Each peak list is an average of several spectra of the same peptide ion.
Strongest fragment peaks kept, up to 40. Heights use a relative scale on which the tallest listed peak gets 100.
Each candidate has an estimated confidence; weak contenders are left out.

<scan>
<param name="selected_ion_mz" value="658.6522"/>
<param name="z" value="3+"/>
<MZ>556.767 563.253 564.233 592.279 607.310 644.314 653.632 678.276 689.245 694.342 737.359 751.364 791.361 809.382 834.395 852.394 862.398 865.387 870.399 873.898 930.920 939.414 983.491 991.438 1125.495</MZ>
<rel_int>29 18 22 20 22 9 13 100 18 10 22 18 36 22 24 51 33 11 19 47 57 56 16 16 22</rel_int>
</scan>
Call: LNEMRPEIEAINEEMR
ID confidence: 0.99
Other possibilities: none found
Calculated monoisotopic mass: 1972.9346 Da | Order not fixed by the main ion series: M4-R5, P6-E7, E13-R16
Fragment annotation: {"556.77": "b9++", "564.23": "y4", "592.28": "b10++", "644.31": "b5", "678.28": "y5", "791.36": "y6", "809.38": "y13++", "852.39": "b7-H2O", "862.40": "y7", "865.39": "y14-NH3++", "870.40": "b7", "873.90": "y14++", "930.92": "y15++", "983.49": "b8", "991.44": "y8"}

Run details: Sampled organism(s): Zea mays. The peptide ions were fragmented by CID.